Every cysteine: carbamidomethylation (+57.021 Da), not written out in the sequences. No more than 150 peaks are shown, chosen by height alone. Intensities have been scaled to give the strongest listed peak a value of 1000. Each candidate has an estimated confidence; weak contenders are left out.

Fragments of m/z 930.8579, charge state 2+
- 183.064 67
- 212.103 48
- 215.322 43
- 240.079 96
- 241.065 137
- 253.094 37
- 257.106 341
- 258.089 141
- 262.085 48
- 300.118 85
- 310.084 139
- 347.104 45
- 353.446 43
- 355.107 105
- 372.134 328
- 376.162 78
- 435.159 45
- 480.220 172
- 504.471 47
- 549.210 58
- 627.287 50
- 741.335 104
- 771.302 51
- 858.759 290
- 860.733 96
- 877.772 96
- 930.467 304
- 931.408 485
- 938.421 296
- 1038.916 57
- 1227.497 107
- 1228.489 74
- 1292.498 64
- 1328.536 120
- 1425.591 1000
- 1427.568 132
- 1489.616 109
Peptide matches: {"CPNPTCENM[Oxidation]NFSW[Dioxidation]R": "low, 40%"}
Fragment assignments: 480.220 y3, 627.287 y4, 741.335 y5, 258.089 b2, 372.134 b3, 376.162 y2-NH3, 1328.536 y10-CH4SO, 1425.591 y11-CH4SO, 240.079 b2-H2O, 355.107 b3-NH3

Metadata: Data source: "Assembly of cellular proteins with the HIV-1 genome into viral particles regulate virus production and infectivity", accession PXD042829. The sample was prepared from Homo sapiens. The sample: strain: SupT1; material: Flag immunoprecipitate from cell lysate. The proteins had been digested by trypsin. Note that the instrument was Q Exactive. Fragments with a clear isotope pattern were recalculated as singly charged ions.